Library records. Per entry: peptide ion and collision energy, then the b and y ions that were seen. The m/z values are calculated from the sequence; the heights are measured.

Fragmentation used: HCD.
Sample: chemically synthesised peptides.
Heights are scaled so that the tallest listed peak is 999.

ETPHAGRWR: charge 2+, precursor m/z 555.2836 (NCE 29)
175.119 Th / 179 y1+
231.098 Th / 30 b2+
361.198 Th / 37 y2+
391.712 Th / 42 y6++
440.238 Th / 999 y7++
465.209 Th / 26 b4+
490.762 Th / 734 y8++
574.321 Th / 43 y4+
645.358 Th / 85 y5+
879.470 Th / 39 y7+
935.448 Th / 55 b8+

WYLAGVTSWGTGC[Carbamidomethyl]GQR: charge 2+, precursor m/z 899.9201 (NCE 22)
175.119 Th / 101 y1+
350.150 Th / 469 b2+
360.199 Th / 72 y3+
463.234 Th / 353 b3+
520.230 Th / 37 y4+
534.271 Th / 240 b4+
577.251 Th / 205 y5+
591.293 Th / 108 b5+
668.807 Th / 74 y13++
678.299 Th / 102 y6+
690.361 Th / 393 b6+
725.349 Th / 486 y14++
735.320 Th / 574 y7+
791.409 Th / 126 b7+
806.880 Th / 68 y15++
878.441 Th / 92 b8+
921.400 Th / 368 y8+
1008.432 Th / 493 y9+
1064.520 Th / 104 b9+
1109.479 Th / 999 y10+
1121.542 Th / 71 b10+
1208.548 Th / 178 y11+
1222.589 Th / 30 b11+
1265.569 Th / 650 y12+
1336.606 Th / 419 y13+
1449.690 Th / 270 y14+

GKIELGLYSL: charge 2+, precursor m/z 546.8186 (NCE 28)
132.102 Th / 527 y1+
186.124 Th / 169 b2+
219.134 Th / 999 y2+
299.208 Th / 59 b3+
356.224 Th / 38 b7++
382.197 Th / 155 y3+
428.250 Th / 125 b4+
481.271 Th / 30 b9++
541.334 Th / 183 b5+
552.303 Th / 30 y5+
598.356 Th / 102 b6+
665.387 Th / 24 y6+
711.440 Th / 548 b7+
874.503 Th / 394 b8+
961.535 Th / 215 b9+

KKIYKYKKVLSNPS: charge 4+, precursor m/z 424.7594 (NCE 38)
106.050 Th / 73 y1+
129.102 Th / 999 b2++
203.103 Th / 635 y2+
257.197 Th / 118 b2+
267.176 Th / 4 b4++
331.223 Th / 15 b5++
370.281 Th / 82 b3+
412.755 Th / 15 b6++
431.620 Th / 6 b10+++
460.631 Th / 16 b11+++
476.803 Th / 20 b7++
498.645 Th / 9 b12+++
523.312 Th / 5 y13+++
533.345 Th / 82 b4+
540.850 Th / 15 b8++
590.384 Th / 23 b9++
646.926 Th / 29 b10++
661.440 Th / 27 b5+
690.442 Th / 37 b11++
824.503 Th / 29 b6+
952.598 Th / 18 b7+

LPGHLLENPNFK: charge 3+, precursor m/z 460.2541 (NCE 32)
147.113 Th / 558 y1+
203.116 Th / 24 b4++
211.144 Th / 58 b2+
253.142 Th / 195 y4++
259.658 Th / 42 b5++
294.181 Th / 424 y2+
405.224 Th / 792 b4+
408.224 Th / 169 y3+
505.277 Th / 999 y4+
518.309 Th / 401 b5+
543.291 Th / 27 b10++
556.298 Th / 429 y9++
584.809 Th / 178 y10++
619.320 Th / 356 y5+
631.393 Th / 30 b6+
633.336 Th / 637 y11++
748.362 Th / 341 y6+
760.435 Th / 46 b7+
861.446 Th / 496 y7+
874.478 Th / 49 b8+
974.531 Th / 364 y8+
1111.589 Th / 26 y9+
1168.611 Th / 43 y10+

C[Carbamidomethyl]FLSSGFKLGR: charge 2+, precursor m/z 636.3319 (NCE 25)
175.119 Th / 88 y1+
232.140 Th / 134 y2+
308.106 Th / 850 b2+
345.224 Th / 136 y3+
421.190 Th / 465 b3+
426.240 Th / 76 y8++
473.319 Th / 77 y4+
482.782 Th / 282 y9++
508.222 Th / 123 b4+
556.317 Th / 133 y10++
595.254 Th / 19 b5+
620.388 Th / 62 y5+
677.409 Th / 279 y6+
764.441 Th / 409 y7+
799.344 Th / 35 b7+
851.473 Th / 999 y8+
927.439 Th / 21 b8+
964.557 Th / 709 y9+
1040.523 Th / 78 b9+
1097.545 Th / 18 b10+
1111.626 Th / 30 y10+

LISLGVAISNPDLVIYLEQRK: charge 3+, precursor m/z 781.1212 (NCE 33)
147.113 Th / 200 y1+
227.175 Th / 707 b2+
303.214 Th / 67 y2+
314.207 Th / 594 b3+
431.272 Th / 253 y3+
560.315 Th / 224 y4+
583.381 Th / 63 b6+
654.419 Th / 81 b7+
673.399 Th / 254 y5+
687.393 Th / 585 y11++
744.414 Th / 303 y12++
787.930 Th / 647 y13++
836.462 Th / 691 y6+
844.473 Th / 428 y14++
879.991 Th / 617 y15++
929.525 Th / 144 y16++
949.547 Th / 751 y7+
958.036 Th / 292 y17++
1014.578 Th / 82 y18++
1048.615 Th / 433 y8+
1058.094 Th / 165 y19++
1161.699 Th / 288 y9+
1276.726 Th / 139 y10+
1373.779 Th / 999 y11+
1487.822 Th / 195 y12+
1574.854 Th / 466 y13+
1687.938 Th / 83 y14+

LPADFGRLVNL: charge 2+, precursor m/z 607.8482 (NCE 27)
132.102 Th / 19 y1+
211.144 Th / 101 b2+
246.145 Th / 107 y2+
282.181 Th / 49 b3+
345.213 Th / 13 y3+
379.203 Th / 10 b7++
397.208 Th / 52 b4+
435.745 Th / 13 b8++
485.279 Th / 54 b9++
542.301 Th / 156 b10++
544.277 Th / 21 b5+
551.306 Th / 999 y10++
614.398 Th / 10 y5+
671.420 Th / 102 y6+
757.399 Th / 23 b7+
818.488 Th / 118 y7+
870.483 Th / 22 b8+
933.515 Th / 180 y8+
969.552 Th / 147 b9+
1004.552 Th / 331 y9+
1083.595 Th / 12 b10+
1101.605 Th / 126 y10+

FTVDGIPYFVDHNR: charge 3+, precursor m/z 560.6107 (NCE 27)
175.119 Th / 13 y1+
213.614 Th / 9 y3++
249.123 Th / 225 b2+
289.162 Th / 16 y2+
320.662 Th / 8 y5++
348.192 Th / 3 b3+
394.196 Th / 32 y6++
426.221 Th / 71 y3+
463.219 Th / 18 b4+
475.728 Th / 20 y7++
520.240 Th / 3 b5+
524.254 Th / 999 y8++
541.248 Th / 90 y4+
580.796 Th / 25 y9++
609.307 Th / 116 y10++
633.324 Th / 13 b6+
640.316 Th / 96 y5+
666.820 Th / 212 y11++
716.354 Th / 218 y12++
730.377 Th / 5 b7+
766.878 Th / 62 y13++
787.385 Th / 113 y6+
893.440 Th / 8 b8+
950.448 Th / 46 y7+
1047.501 Th / 520 y8+
1217.606 Th / 5 y10+
1332.633 Th / 4 y11+

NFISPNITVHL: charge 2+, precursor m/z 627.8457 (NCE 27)
132.102 Th / 6 y1+
262.119 Th / 740 b2+
269.161 Th / 168 y2+
368.229 Th / 46 y3+
375.203 Th / 529 b3+
397.232 Th / 151 y7++
440.748 Th / 64 y8++
462.235 Th / 118 b4+
469.277 Th / 119 y4+
497.290 Th / 18 y9++
559.287 Th / 3 b5+
570.824 Th / 13 y10++
582.361 Th / 25 y5+
673.330 Th / 4 b6+
696.404 Th / 40 y6+
786.414 Th / 10 b7+
793.457 Th / 555 y7+
880.489 Th / 999 y8+
993.573 Th / 602 y9+
1140.641 Th / 6 y10+

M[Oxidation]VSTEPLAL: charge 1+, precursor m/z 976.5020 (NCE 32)
203.139 Th / 72 y2+
247.111 Th / 840 b2+
316.223 Th / 71 y3+
334.143 Th / 338 b3+
413.276 Th / 999 y4+
435.191 Th / 72 b4+
542.318 Th / 48 y5+
564.233 Th / 212 b5+
661.286 Th / 32 b6+
774.370 Th / 60 b7+
845.407 Th / 65 b8+

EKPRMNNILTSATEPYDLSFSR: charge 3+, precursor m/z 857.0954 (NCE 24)
175.119 Th / 16 y1+
258.145 Th / 24 b2+
262.151 Th / 16 y2+
355.198 Th / 8 b3+
409.219 Th / 25 y3+
435.716 Th / 27 b7++
492.258 Th / 129 b8++
492.743 Th / 354 y8++
496.251 Th / 68 y4+
548.800 Th / 155 b9++
557.264 Th / 20 y9++
599.324 Th / 129 b10++
607.788 Th / 11 y10++
609.336 Th / 67 y5+
642.339 Th / 14 b5+
642.840 Th / 87 b11++
678.359 Th / 185 b12++
686.823 Th / 10 y12++
724.362 Th / 59 y6+
728.882 Th / 132 b13++
737.346 Th / 26 y13++
793.404 Th / 385 b14++
793.888 Th / 297 y14++
841.930 Th / 13 b15++
870.425 Th / 20 b7+
887.426 Th / 55 y7+
980.975 Th / 16 b17++
983.509 Th / 74 b8+
984.479 Th / 999 y8+
1096.593 Th / 72 b9+
1113.521 Th / 180 y9+
1156.571 Th / 51 y20++
1197.641 Th / 38 b10+
1214.569 Th / 283 y10+
1285.606 Th / 83 y11+
1355.710 Th / 46 b12+
1372.638 Th / 102 y12+
1473.686 Th / 117 y13+
1585.800 Th / 49 b14+
1586.770 Th / 63 y14+

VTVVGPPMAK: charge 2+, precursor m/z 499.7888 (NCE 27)
147.113 Th / 23 y1+
201.123 Th / 319 b2+
218.150 Th / 17 y2+
272.152 Th / 11 y5++
300.192 Th / 106 b3+
300.662 Th / 5 y6++
349.190 Th / 7 y3+
350.197 Th / 29 y7++
399.260 Th / 38 b4+
399.731 Th / 33 y8++
446.243 Th / 34 y4+
450.255 Th / 14 y9++
456.282 Th / 14 b5+
543.296 Th / 297 y5+
600.317 Th / 999 y6+
699.386 Th / 817 y7+
798.454 Th / 553 y8+
899.502 Th / 135 y9+